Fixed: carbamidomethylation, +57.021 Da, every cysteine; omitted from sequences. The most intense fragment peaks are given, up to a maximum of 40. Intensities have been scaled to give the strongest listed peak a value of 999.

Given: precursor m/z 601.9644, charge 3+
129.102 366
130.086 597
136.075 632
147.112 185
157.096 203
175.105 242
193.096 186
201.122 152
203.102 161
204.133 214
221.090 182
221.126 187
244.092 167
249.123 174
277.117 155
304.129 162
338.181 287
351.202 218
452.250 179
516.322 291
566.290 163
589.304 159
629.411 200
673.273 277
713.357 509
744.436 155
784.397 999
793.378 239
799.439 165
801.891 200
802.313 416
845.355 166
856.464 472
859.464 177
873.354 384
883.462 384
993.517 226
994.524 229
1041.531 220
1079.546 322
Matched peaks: y1 at 147.11, y2 at 204.13, y3 at 351.20, y4 at 452.25, y5 at 589.30, y7 at 799.44, y8 at 856.46, y9 at 993.52, b2 at 203.10, y1-H2O at 129.10, y1-NH3 at 130.09, a2 at 175.11, y9 13C at 994.52
Sequence: TTFENAFHGPLHTFGK 99%
Matched intensity: 31%
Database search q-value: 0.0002
From protein: TLDc domain-containing protein (MEDL_43653, A0A8S3TBC5)
Organism: Mytilus edulis
Looks chimeric with: YGTVAFVEYR/2 at m/z 602.80, with b2 at 221.09, y2 at 338.18, y4 at 566.29, y5 at 713.36, y6 at 784.40, y7 at 883.46, y9 at 1041.53

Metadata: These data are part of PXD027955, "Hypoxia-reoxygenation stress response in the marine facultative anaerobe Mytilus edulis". Species: Mytilus edulis. Sample conditions: material: digestive gland mitochondria; extract: phosphoprotein enrichment; treatment: hypoxia-reoxygenation (10 min anoxia, 15 min reoxygenation). Protease for the digest: trypsin. The experiment used Q Exactive as its mass spectrometer.